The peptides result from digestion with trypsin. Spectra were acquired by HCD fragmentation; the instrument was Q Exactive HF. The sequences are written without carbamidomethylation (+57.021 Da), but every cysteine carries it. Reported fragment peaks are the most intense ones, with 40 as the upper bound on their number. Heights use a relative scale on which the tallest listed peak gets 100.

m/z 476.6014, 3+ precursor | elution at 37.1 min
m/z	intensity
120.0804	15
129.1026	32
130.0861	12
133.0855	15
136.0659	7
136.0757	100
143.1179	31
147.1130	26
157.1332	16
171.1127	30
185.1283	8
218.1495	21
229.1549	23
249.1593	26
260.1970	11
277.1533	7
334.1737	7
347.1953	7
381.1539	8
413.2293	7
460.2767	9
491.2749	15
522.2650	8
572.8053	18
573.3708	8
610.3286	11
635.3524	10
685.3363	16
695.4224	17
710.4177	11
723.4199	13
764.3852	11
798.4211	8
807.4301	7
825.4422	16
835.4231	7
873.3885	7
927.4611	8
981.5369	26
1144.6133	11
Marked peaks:
- 147.1130: y1 +K
- 218.1495: y2 +A
- 347.1953: y3 +E
- 460.2767: y4 +I
- 573.3708: y5 +L
- 710.4177: y6 +H
- 825.4422: y7 +D
- 413.2293: y7²⁺
- 981.5369: y9 +GV
- 491.2749: y9²⁺
- 1144.6133: y10 +Y
- 572.8053: y10²⁺
- 171.1127: b2 +VA
- 129.1026: y1-H2O
- 130.0861: y1-NH3
- 807.4301: y7-H2O
- 143.1179: a2
- 157.1332: AL-CO internal
- 185.1283: AL internal
- 249.1593: LY-CO internal
- 277.1533: LY internal
- 334.1737: LYG internal
- 136.0757: Y immonium
Call: VALYGVDHLIEAK (prob. 99%)
Mods: none | Calculated monoisotopic mass: 1426.7820 Da | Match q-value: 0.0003 | Residues whose order the peaks leave open: V1-A2, G5-V6